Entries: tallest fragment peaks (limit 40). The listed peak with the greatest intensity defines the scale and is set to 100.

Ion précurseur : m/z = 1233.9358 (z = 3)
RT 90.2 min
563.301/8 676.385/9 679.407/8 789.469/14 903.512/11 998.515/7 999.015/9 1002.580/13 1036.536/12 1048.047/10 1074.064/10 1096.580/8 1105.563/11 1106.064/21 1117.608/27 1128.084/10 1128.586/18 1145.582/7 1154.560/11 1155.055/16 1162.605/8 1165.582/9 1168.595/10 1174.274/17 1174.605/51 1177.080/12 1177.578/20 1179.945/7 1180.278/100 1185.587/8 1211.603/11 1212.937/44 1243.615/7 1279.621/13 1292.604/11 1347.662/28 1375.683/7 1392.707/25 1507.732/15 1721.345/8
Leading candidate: [TMTpro]-EELLNVDDDK[TMTpro]M[Oxidation]S[Phospho]VDINENNENNK[TMTpro]
Conf.: 99%
Alternatives: none found
Mods: a TMTpro tag on the N-terminus, a TMTpro tag on K10, oxidation on M11, phosphorylation on S12 and a TMTpro tag on K23 | Theoretical neutral mass: 3698.7804 Da | Precursor error: +1.4 ppm | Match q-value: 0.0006 | Measured neutral mass: 3698.786 Da | Order not fixed by the main ion series: E1-E2, K10-V13, N18-E20, N21-K23
Ions assigned: 563.301 b2; 676.385 b3; 679.407 y3; 789.469 b4; 903.512 b5; 998.515 b12-H3PO4^2; 999.015 b12-H3PO4^2 13C; 1002.580 b6; 1036.536 y6; 1048.047 b13-H3PO4^2; 1105.563 b14-H3PO4^2; 1106.064 b14-H3PO4^2 13C; 1117.608 b7; 1128.084 y14-H3PO4^2; 1128.586 y14-H3PO4^2 13C; 1154.560 b14^2; 1155.055 b14^2 13C; 1165.582 y7; 1177.080 y14^2; 1177.578 y14^2 13C; 1185.587 y15-H3PO4^2; 1279.621 y8; 1347.662 b9; 1375.683 y9-NH3; 1392.707 y9; 1507.732 y10

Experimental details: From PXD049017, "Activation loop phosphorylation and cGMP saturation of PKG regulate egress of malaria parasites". Sampled organism(s): Plasmodium falciparum 3D7. The digestion used trypsin. Acquisition: CID on Orbitrap Eclipse.